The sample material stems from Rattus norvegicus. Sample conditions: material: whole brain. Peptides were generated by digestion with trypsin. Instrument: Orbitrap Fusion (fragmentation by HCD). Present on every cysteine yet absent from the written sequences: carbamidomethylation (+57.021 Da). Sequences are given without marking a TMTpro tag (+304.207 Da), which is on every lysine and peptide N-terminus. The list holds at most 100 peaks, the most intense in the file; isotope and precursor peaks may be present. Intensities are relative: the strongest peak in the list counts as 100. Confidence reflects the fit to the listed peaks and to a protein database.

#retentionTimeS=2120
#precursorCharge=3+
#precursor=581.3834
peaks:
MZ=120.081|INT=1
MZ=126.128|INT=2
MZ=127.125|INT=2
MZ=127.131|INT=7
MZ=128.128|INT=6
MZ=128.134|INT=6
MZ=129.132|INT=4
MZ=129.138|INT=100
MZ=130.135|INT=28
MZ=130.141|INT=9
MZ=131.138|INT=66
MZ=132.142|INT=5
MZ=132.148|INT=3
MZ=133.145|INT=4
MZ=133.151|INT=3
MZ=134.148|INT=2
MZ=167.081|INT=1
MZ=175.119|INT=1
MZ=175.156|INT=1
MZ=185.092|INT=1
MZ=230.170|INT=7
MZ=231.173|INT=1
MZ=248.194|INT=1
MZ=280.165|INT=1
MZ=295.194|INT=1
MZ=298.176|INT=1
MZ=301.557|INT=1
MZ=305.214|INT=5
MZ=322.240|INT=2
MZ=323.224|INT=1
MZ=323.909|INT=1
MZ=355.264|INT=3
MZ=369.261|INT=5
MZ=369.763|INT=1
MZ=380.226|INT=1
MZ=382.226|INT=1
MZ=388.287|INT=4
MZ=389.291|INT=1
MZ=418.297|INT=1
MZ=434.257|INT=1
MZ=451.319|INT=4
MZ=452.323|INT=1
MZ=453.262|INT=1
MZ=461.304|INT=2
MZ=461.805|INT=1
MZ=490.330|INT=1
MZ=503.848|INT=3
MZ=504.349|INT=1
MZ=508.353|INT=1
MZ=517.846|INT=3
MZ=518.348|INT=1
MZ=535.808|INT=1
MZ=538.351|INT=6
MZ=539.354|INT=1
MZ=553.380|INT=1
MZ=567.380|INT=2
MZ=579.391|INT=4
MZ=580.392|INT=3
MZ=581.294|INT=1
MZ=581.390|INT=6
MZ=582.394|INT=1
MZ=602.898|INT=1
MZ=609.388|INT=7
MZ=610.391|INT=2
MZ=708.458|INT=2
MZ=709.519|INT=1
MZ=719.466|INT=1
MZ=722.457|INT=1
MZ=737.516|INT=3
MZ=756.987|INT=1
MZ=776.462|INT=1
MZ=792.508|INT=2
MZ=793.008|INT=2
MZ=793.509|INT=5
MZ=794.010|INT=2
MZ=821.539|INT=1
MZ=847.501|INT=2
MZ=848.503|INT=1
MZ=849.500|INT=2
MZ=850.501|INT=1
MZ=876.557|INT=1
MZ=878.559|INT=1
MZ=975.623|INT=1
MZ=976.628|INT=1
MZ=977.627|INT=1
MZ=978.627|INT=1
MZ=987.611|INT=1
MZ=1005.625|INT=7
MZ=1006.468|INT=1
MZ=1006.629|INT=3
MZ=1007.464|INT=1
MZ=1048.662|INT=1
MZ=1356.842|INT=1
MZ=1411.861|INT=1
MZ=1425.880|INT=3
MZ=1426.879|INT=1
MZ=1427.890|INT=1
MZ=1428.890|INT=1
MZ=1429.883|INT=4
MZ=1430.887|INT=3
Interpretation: KPSLVASK
ID confidence: 99%
Modifications: only the fixed ones | Theoretical neutral mass: 1741.1283 Da | Precursor neutral mass: 1741.128 Da
Fragment annotation:
- 126.128: tag reporter
- 127.125: tag reporter
- 127.131: tag reporter
- 128.128: tag reporter
- 128.134: tag reporter
- 129.132: tag reporter
- 129.138: tag reporter
- 130.135: tag reporter
- 130.141: tag reporter
- 131.138: tag reporter
- 132.142: tag reporter
- 132.148: tag reporter
- 133.145: tag reporter
- 133.151: tag reporter
- 134.148: tag reporter
- 280.165: PSL-18 internal
- 298.176: PSL internal
- 305.214: cleaved tag
- 369.261: b1^2
- 369.763: b1^2+i
- 451.319: y1
- 452.323: y1+i
- 461.304: b3^2
- 461.805: b3^2+i
- 517.846: b4^2
- 518.348: b4^2+i
- 538.351: y2
- 539.354: y2+i
- 567.380: b5^2
- 602.898: b6^2
- 609.388: y3
- 610.391: y3+i
- 708.458: y4
- 709.519: a1
- 737.516: b1
- 821.539: y5
- 987.611: y7-18
- 1005.625: y7
- 1006.629: y7+i